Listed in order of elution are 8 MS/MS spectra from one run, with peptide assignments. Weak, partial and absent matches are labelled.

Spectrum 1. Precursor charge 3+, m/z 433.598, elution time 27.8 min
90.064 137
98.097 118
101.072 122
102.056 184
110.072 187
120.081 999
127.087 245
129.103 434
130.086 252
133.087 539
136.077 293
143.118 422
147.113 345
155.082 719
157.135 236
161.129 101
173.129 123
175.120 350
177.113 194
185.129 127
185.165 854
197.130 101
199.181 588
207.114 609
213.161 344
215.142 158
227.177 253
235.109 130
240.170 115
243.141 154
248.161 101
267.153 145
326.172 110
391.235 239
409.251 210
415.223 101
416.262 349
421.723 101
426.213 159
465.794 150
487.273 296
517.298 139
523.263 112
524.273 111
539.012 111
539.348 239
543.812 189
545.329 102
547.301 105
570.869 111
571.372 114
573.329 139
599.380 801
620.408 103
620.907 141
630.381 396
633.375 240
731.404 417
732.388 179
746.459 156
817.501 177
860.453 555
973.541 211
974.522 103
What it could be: unidentified

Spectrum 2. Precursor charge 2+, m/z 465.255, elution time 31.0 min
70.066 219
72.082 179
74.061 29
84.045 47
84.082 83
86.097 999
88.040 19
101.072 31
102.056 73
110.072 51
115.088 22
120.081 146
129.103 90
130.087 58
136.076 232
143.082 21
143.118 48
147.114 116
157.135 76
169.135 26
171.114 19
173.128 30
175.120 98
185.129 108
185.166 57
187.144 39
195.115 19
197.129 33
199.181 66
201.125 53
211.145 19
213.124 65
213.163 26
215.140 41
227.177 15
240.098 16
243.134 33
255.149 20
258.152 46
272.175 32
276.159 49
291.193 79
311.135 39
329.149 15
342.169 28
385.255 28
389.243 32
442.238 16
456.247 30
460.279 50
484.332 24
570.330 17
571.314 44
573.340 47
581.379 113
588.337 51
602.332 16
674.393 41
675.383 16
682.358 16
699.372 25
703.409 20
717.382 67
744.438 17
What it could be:
  (+27.99)-ALEQALEK 85%
Marked peaks:
ion	m/z
y(1)	147.114
y(2)	276.159
y(3)	389.243
y(4)	460.279
y(5)	588.337
y(6)	717.382
b(2)	213.124
b(3)	342.169
y(1)-H2O	129.103
y(1)-NH3	130.087
y(5)-H2O	570.330
y(5)-NH3	571.314
y(6)-H2O	699.372
b(2)-H2O	195.115
a(2)	185.129
precursor-H2O++	456.247
int LE-CO	215.140
int LE	243.134
int EQA-H2O	311.135
int EQA	329.149
Imm-E-H2O	84.045
Imm-K-NH3	84.082
Imm-L/I	86.097
Imm-Q	101.072
Imm-E	102.056

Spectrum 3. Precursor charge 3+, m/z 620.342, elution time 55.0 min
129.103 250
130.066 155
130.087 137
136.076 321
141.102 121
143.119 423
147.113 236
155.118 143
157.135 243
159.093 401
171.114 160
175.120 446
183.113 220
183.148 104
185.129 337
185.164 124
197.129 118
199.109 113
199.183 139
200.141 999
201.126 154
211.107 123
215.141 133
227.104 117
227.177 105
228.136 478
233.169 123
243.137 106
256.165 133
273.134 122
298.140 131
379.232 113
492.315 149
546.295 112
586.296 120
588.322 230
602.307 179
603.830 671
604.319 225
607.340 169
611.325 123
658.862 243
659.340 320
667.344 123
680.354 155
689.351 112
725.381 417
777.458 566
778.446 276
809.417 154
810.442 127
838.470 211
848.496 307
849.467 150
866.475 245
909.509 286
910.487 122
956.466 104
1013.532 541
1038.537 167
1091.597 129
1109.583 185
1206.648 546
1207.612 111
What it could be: unidentified

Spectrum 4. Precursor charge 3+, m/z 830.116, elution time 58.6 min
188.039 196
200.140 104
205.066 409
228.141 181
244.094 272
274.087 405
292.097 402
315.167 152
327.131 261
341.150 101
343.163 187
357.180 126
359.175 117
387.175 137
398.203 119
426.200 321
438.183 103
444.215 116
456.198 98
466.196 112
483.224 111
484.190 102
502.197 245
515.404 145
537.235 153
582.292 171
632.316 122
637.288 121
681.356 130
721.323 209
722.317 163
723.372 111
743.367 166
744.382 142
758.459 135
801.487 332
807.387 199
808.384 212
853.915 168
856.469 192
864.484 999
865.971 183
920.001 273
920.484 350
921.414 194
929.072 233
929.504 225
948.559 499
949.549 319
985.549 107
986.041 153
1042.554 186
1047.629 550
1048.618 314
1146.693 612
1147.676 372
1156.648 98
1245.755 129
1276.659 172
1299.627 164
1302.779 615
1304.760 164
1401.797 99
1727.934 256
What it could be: unknown

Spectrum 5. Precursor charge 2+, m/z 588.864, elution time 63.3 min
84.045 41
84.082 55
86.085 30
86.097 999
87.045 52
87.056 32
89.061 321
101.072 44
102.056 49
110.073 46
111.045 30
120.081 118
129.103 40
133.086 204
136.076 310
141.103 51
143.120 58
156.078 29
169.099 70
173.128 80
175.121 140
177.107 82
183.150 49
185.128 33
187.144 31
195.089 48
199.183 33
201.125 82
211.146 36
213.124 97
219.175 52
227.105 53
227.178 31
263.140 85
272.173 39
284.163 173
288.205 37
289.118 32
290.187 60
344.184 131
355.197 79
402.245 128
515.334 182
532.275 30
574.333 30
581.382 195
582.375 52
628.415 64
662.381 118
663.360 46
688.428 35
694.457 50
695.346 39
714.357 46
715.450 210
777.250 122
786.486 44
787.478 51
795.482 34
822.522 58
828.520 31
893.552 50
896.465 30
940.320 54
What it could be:
  (+27.99)-ALAAQLPVLPR 85%
Marked peaks:
ion	m/z
y(1)	175.121
y(2)	272.173
y(5)	581.382
y(6)	694.457
y(7)	822.522
y(8)	893.552
b(2)	213.124
b(3)	284.163
b(4)	355.197
a(2)	185.128
Imm-Q-NH3	84.045
Imm-L/I	86.097
Imm-Q	101.072

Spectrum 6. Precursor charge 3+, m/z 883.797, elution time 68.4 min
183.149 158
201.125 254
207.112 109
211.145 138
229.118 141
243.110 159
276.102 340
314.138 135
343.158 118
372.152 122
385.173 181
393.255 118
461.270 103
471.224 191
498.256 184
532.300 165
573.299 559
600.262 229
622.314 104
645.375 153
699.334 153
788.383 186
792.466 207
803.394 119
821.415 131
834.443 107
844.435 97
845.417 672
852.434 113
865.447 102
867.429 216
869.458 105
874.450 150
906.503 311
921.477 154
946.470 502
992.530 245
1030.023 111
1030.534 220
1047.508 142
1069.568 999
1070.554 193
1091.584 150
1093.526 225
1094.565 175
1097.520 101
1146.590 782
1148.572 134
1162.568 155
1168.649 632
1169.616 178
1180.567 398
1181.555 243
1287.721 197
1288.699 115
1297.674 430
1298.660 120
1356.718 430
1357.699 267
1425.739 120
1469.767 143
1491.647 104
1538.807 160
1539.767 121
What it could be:
  (+27.99)-VGEALVSHPEVPLISFTGSQPTAER 60%
Marked peaks:
ion	m/z
y(5)	573.299
y(7)	788.383
y(8)	845.417
y(9)	946.470
y(10)	1093.526
y(11)	1180.567
b(3)	314.138
b(4)	385.173
b(5)	498.256
b(8)	821.415
b(10)	1047.508
b(11)	1146.590
b(12)++	622.314
b(13)	1356.718
y(11)-H2O	1162.568
b(8)-H2O	803.394
b(15)-H2O	1538.807
b(20)-H2O++	1030.023
b(20)-NH3++	1030.534

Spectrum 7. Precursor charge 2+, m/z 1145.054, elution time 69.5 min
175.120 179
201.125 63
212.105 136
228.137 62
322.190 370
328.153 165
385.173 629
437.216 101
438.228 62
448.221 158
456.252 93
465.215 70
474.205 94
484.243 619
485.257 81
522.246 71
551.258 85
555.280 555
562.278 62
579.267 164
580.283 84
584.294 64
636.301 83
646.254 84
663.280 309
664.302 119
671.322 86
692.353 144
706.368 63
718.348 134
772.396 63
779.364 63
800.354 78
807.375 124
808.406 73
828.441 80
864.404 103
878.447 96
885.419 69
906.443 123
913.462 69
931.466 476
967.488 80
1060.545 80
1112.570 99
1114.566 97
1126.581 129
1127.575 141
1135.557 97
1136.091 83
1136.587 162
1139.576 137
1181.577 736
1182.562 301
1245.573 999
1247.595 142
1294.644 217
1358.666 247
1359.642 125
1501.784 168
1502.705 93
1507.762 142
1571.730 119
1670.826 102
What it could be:
  (+27.99)-LEGGVAYNVIPATM(+15.99)SASFDFR 85%
  (+27.99)-LEGGVAYNVIP(+15.99)ATMSASFDFR 5%
Marked peaks, assuming the first:
ion	m/z
y(1)	175.120
y(2)	322.190
y(3)	437.216
y(4)	584.294
y(5)	671.322
y(11)	1245.573
y(12)	1358.666
b(3)	328.153
b(4)	385.173
b(5)	484.243
b(6)	555.280
b(7)	718.348
b(9)	931.466
y(14)-CH4SO	1507.762
y(15)-CH4SO	1670.826
b(9)-H2O	913.462
a(5)	456.252
int GVA	228.137
int VAYN	448.221

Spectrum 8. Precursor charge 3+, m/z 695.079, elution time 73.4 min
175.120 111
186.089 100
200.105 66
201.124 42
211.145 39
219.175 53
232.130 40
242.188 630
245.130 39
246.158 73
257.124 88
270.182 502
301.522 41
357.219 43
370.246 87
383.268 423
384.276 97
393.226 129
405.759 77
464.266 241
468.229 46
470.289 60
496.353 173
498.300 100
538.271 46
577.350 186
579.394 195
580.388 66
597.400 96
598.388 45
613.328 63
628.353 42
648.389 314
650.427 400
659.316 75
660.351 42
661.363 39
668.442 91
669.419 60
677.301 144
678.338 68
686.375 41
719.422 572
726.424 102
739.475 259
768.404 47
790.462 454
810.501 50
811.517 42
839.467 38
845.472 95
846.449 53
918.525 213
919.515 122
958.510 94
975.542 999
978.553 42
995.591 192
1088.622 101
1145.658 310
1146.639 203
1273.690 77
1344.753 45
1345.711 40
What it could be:
  (+57.02)-VIILTAAAQGIGQAAALAFAR 70%
Marked peaks:
ion	m/z
y(1)	175.120
y(2)	246.158
y(3)	393.226
y(4)	464.266
y(5)	577.350
y(6)	648.389
y(7)	719.422
y(8)	790.462
y(9)	918.525
y(10)	975.542
y(11)	1088.622
y(12)	1145.658
y(13)	1273.690
y(14)	1344.753
b(2)	270.182
b(3)	383.268
b(4)	496.353
b(5)	597.400
b(6)	668.442
b(7)	739.475
b(8)	810.501
b(10)	995.591
y(10)-NH3	958.510
b(5)-H2O	579.394
b(6)-H2O	650.427
b(10)-NH3	978.553
a(2)	242.188
int QG	186.089
int AQ	200.105
int AQG	257.124

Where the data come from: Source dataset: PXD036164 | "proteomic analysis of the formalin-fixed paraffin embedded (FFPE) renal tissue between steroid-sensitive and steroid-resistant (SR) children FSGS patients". Taxonomy: Homo sapiens. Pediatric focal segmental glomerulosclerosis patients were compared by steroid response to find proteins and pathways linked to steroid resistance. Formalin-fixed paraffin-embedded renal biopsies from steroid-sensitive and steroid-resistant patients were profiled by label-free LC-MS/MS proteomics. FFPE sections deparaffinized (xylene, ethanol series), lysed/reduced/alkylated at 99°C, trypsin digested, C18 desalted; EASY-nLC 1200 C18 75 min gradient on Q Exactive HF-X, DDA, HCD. The sample: material: kidney biopsy, formalin-fixed paraffin-embedded; clinical group: focal segmental glomerulosclerosis (children). Digested with trypsin. Fragmentation mode: HCD.